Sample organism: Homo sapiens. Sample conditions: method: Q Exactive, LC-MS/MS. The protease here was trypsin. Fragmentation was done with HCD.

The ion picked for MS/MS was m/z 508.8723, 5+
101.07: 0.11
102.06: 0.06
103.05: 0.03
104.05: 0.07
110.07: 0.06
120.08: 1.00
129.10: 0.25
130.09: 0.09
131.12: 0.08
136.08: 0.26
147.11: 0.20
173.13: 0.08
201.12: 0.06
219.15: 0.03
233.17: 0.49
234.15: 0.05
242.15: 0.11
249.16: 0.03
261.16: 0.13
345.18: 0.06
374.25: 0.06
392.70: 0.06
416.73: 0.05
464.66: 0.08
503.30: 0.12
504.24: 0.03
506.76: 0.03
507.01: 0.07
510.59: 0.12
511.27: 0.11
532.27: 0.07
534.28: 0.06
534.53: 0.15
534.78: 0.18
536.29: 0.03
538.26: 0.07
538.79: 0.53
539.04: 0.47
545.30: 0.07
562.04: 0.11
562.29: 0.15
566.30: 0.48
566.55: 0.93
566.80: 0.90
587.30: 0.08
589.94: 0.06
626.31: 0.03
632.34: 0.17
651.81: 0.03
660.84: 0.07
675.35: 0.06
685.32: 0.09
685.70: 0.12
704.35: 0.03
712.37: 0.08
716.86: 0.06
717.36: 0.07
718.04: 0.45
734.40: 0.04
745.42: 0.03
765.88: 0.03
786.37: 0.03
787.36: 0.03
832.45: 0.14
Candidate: FLQPGSPRKPPMDEKSLEEARK (0.99)
Modifications: none
Formula: C111H182N32O34S
Theoretical neutral mass: 2539.3217 Da
Explained intensity: 40%
Source protein: Glutathione S-transferase A1 (GSTA1, P08263)
Residues: 197-218
Neutral mass: 2539.325 Da
Order taken from the database: F1-L2, G5-K9, P11-D13, E14-K15, A20-R21
Peak annotations:
101.07: 0.11 [immonium Q]
102.06: 0.06 [immonium E]
103.05: 0.03 [?]
104.05: 0.07 [immonium M]
110.07: 0.06 [?]
120.08: 1.00 [immonium F]
129.10: 0.25 [y1-H2O]
130.09: 0.09 [y1-NH3]
131.12: 0.08 [?]
136.08: 0.26 [?]
147.11: 0.20 [y1]
173.13: 0.08 [?]
201.12: 0.06 [?]
219.15: 0.03 [?]
233.17: 0.49 [a2]
234.15: 0.05 [?]
242.15: 0.11 [?]
249.16: 0.03 [?]
261.16: 0.13 [b2]
345.18: 0.06 [EKS internal]
374.25: 0.06 [y3]
392.70: 0.06 [?]
416.73: 0.05 [y7++]
464.66: 0.08 [?]
503.30: 0.12 [y4]
504.24: 0.03 [?]
506.76: 0.03 [?]
507.01: 0.07 [?]
510.59: 0.12 [y13+++]
511.27: 0.11 [?]
532.27: 0.07 [?]
534.28: 0.06 [?]
534.53: 0.15 [?]
534.78: 0.18 [?]
536.29: 0.03 [y9-H2O++]
538.26: 0.07 [?]
538.79: 0.53 [?]
539.04: 0.47 [?]
545.30: 0.07 [y9++]
562.04: 0.11 [?]
562.29: 0.15 [?]
566.30: 0.48 [?]
566.55: 0.93 [?]
566.80: 0.90 [?]
587.30: 0.08 [?]
589.94: 0.06 [?]
626.31: 0.03 [?]
632.34: 0.17 [y5]
651.81: 0.03 [?]
660.84: 0.07 [?]
675.35: 0.06 [?]
685.32: 0.09 [?]
685.70: 0.12 [y18+++]
704.35: 0.03 [?]
712.37: 0.08 [?]
716.86: 0.06 [y12++]
717.36: 0.07 [y12++ 13C]
718.04: 0.45 [y19+++]
734.40: 0.04 [?]
745.42: 0.03 [y6]
765.88: 0.03 [?]
786.37: 0.03 [?]
787.36: 0.03 [?]
832.45: 0.14 [y7]